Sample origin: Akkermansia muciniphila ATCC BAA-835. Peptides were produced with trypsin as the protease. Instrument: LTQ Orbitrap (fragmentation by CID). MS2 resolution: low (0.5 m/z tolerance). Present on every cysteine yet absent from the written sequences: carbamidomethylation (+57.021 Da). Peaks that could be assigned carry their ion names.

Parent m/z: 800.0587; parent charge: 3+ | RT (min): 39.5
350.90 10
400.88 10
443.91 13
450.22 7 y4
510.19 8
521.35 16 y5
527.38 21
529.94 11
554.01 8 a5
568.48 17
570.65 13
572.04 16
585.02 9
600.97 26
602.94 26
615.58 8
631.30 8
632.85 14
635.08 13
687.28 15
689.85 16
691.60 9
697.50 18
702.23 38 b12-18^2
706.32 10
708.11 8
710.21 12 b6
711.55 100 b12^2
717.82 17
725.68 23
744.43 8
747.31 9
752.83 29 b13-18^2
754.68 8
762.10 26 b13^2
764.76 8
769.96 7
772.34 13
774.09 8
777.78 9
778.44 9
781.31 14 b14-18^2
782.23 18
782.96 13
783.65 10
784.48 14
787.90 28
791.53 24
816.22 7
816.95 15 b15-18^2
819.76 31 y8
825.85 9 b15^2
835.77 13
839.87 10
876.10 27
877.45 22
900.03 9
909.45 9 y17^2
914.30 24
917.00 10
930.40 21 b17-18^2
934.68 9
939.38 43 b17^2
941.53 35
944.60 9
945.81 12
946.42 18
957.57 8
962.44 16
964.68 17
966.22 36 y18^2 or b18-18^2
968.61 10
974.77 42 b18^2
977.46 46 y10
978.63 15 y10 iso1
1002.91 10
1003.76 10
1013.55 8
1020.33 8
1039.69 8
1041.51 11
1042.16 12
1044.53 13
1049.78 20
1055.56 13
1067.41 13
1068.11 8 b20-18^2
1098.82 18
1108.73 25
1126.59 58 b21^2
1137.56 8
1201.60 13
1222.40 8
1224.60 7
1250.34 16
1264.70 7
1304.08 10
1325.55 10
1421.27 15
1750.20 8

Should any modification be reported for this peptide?
No modifications to list.

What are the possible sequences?
EYSSDKSFTNYVTGANIAGFVK
Probability: 99%

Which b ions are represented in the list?
b6, b12, b13, b15, b17, b18 and b21.

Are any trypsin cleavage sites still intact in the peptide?
1: after K6.

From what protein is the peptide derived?
Glutamate dehydrogenase (Amuc_2051, B2UP90), residues 419 to 440.